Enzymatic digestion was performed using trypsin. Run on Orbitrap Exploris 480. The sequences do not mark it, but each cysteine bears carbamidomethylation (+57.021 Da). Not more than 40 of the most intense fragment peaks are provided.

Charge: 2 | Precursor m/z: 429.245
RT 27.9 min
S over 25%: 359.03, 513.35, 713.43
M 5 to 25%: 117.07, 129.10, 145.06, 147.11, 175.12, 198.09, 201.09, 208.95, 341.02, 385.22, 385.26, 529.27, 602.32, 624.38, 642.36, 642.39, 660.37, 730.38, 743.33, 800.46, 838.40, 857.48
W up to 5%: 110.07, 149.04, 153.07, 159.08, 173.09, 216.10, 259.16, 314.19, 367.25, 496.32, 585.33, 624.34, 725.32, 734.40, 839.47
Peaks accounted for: 117.07 (a2), 129.10 (y1-H2O), 145.06 (b2), 147.11 (y1), 159.08 (int. SA), 173.09 (int. AE-CO), 198.09 (b3-H2O), 201.09 (int. AE), 216.10 (b3), 367.25 (int. PIR), 496.32 (y4-NH3), 513.35 (y4), 624.38 (y5-H2O), 642.39 (y5), 713.43 (y6), 800.46 (y7), 857.48 (prec)
Suggested sequence: GSAEPIRK
Posterior probability: 99%
Could also be: none close
Modified residues: none
Theoretical neutral mass: 856.4767 Da
Matched intensity: 59%
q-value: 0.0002
Specificity: one end was not made by the enzyme
Order not fixed by the main ion series: P5-R7